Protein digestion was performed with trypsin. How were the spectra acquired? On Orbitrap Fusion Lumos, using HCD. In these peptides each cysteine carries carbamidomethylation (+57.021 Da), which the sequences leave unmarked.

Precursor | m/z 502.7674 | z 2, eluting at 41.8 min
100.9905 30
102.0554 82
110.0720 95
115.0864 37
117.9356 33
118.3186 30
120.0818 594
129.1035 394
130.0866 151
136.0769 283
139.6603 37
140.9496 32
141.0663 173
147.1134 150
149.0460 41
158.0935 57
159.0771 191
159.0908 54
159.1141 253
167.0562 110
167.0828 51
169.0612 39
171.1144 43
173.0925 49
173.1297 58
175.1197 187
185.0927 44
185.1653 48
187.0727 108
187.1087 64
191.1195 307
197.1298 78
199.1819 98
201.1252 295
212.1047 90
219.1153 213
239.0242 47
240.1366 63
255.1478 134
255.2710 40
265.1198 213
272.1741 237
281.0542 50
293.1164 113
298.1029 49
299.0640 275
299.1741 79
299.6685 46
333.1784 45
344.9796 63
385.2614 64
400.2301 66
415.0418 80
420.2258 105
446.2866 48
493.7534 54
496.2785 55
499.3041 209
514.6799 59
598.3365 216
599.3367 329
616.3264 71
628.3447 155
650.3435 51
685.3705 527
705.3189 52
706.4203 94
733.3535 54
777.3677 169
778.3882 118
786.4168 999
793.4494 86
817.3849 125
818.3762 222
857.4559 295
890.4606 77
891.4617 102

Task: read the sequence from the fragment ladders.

A neutral mass of 1003.520 Da follows from the precursor at m/z 502.7674 with charge 2+.

We read the y series from the C-terminus, starting from water plus a proton (19.018):
y1 175.1197: +156.1019 = R
y2 272.1741: +97.0544 = P
y3 385.2614: +113.0873 = L/I
y4 499.3041: +114.0427 = N
y5 628.3447: +129.0406 = E
y6 685.3705: +57.0258 = G
y7 786.4168: +101.0463 = T
y8 857.4559: +71.0391 = A
From the final y ion to the whole peptide (MH+): 147.07 = F

Start at 1.007 (a proton) and follow the b series from the N-terminus:
b2 219.1153: +218.1080 = maybe A + F; order not shown
b? 733.3535: +514.2382 = an unresolved gap
Last b -> MH+ - H2O (whole peptide): 253.16 = maybe P + R; order not shown

The peptide FATGENLPR is the match, with a theoretical mass of 1003.509 Da. Telling L from I takes more than these masses.

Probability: 99%
Peak assignments: y7 = 786.4168 | imm. F = 120.0818 | y6 = 685.3705 | a2 = 191.1195 | y8 = 857.4559 | y2 = 272.1741 | b2 = 219.1153 | y4 = 499.3041 | y1 = 175.1197 | y5 = 628.3447 | y2-NH3 = 255.1478 | y8-H2O^2 = 420.2258 | imm. E = 102.0554 | y3 = 385.2614 | y1-NH3 = 158.0935 | b7 = 733.3535